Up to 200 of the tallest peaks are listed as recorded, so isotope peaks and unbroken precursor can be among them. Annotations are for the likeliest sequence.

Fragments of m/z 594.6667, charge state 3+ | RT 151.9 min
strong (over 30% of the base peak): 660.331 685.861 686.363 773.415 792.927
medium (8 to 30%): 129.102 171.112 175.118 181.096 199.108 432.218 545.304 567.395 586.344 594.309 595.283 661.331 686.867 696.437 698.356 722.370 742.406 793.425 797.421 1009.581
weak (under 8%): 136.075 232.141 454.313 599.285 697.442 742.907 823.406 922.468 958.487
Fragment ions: 175.12 = y1 +R, 232.14 = y2 +G, 181.10 = y3(2+) +E, 432.22 = y4 +A, 545.30 = y5 +L, 660.33 = y6 +D, 773.42 = y7 +L, 958.49 = y9 +GQ, 454.31 = b4, 567.40 = b5 +I, 696.44 = b6 +E, 1009.58 = b9 +QGQ, 599.29 = y11-18(2+), 661.33 = y6 13C, 697.44 = b6 13C
What it could be:
1) IRLAIEQGQLDLAEGR	75%
2) IRIAIEQGQLDLAEGR	25%
Precursor neutral mass: 1780.978 Da

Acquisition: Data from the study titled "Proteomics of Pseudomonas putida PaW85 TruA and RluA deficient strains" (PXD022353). Species of origin: Pseudomonas putida KT2440. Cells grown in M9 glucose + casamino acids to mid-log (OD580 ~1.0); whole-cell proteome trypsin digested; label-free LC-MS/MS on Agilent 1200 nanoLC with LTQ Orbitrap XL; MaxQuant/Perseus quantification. Experimental condition: strain: PaW85 (KT2440 isogenic); material: whole cells; genotype: truA deletion; medium: M9 glucose + casamino acids; time: mid-log phase. Cleaved with trypsin. Note that the instrument was LTQ Orbitrap XL.